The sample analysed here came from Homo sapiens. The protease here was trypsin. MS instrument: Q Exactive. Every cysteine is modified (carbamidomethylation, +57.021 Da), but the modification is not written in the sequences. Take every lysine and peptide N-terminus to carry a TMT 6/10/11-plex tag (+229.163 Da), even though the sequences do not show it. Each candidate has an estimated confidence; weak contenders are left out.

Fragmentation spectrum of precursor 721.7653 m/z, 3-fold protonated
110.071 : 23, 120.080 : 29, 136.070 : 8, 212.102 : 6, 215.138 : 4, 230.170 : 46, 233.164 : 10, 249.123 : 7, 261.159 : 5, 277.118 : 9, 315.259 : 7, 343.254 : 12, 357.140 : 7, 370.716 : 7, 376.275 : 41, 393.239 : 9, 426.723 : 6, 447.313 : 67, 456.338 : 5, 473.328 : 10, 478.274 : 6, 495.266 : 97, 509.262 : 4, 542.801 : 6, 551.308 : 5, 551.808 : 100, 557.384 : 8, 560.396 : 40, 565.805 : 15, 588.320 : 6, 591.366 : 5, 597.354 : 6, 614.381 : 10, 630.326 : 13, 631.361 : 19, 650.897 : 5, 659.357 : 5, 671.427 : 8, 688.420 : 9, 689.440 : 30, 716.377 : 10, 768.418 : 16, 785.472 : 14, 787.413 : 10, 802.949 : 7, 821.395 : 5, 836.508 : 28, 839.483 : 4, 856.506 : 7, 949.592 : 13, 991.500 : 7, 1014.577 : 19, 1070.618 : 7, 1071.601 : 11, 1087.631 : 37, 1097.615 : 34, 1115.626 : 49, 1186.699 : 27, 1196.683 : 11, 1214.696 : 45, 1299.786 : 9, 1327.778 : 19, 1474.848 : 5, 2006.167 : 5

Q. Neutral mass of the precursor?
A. Applying (m/z − 1.00728) × 3 yields 2162.274 Da.

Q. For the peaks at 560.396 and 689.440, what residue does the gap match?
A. The residue matching the gap of 129.044 is glutamate (E), residue mass 129.043.

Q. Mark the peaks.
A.
376.275: y1
447.313: y2
560.396: y3
689.440: y4
836.508: y5
949.592: y6
343.254: b1
614.381: b3
856.506: b5
1014.577: b7
1115.626: b8
1214.696: b9
1327.778: b10
1474.848: b11
671.427: y4-H2O
597.354: b3-NH3
839.483: b5-NH3
1097.615: b8-H2O
1196.683: b9-H2O
315.259: a1
1087.631: a8
1186.699: a9
1299.786: a10
233.164: int(LF-CO)
249.123: int(FE-CO)
261.159: int(LF)
277.118: int(FE)
120.080: imm F
230.170: cleaved tag

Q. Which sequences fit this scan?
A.
  IRDLETGTVLFEIAK	very high, 99%